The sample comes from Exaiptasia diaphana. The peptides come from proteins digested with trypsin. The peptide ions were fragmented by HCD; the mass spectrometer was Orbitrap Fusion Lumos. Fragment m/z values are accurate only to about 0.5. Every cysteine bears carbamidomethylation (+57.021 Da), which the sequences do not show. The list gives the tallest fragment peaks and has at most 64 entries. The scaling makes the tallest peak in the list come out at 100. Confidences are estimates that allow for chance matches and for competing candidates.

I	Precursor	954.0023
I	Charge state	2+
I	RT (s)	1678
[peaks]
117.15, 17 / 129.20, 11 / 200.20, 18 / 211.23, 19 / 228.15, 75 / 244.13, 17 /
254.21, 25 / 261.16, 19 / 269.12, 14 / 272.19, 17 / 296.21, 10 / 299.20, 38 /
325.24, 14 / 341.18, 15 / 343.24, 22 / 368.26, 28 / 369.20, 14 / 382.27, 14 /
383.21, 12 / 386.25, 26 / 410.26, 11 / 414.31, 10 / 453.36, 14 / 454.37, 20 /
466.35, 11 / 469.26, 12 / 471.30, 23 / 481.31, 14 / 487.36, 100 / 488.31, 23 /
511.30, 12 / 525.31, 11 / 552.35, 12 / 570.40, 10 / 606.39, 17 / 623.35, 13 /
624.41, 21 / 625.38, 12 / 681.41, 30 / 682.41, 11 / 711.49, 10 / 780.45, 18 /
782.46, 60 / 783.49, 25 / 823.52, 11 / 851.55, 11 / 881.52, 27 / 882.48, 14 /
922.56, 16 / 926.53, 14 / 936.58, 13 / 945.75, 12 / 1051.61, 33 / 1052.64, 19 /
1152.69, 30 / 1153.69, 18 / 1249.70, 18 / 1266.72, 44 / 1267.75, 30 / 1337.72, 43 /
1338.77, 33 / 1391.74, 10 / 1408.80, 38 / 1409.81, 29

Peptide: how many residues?
Number of residues: 19.

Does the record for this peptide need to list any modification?
None.

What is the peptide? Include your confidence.
VQASLAANTVAVTGHPENK
ID confidence: confident

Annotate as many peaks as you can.
261.16 (y2) | 487.36 (y4) | 681.41 (y6) | 782.46 (y7) | 881.52 (y8) | 1051.61 (y10) | 1152.69 (y11) | 1266.72 (y12) | 1337.72 (y13) | 1408.80 (y14) | 228.15 (b2) | 299.20 (b3) | 386.25 (b4) | 570.40 (b6) | 129.20 (y1-H2O) | 606.39 (y5-H2O) | 1249.70 (y12-NH3) | 1391.74 (y14-NH3) | 211.23 (b2-NH3) | 368.26 (b4-H2O) | 481.31 (b5-H2O) | 552.35 (b6-H2O) | 623.35 (b7-H2O) | 200.20 (a2) | 471.30 (a5) | 624.41 (y5 or b7-NH3) | 488.31 (y4 13C) | 682.41 (y6 13C) | 783.49 (y7 13C) | 882.48 (y8 13C) | 1052.64 (y10 13C) | 1153.69 (y11 13C) | 1267.75 (y12 13C) | 1338.77 (y13 13C) | 1409.81 (y14 13C)

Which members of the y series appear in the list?
y2, y4, y6, y7, y8, y10, y11, y12, y13 and y14.

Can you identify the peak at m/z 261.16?
The m/z 261.16 peak is y2, meaning the last 2 residues (NK), charge 1+.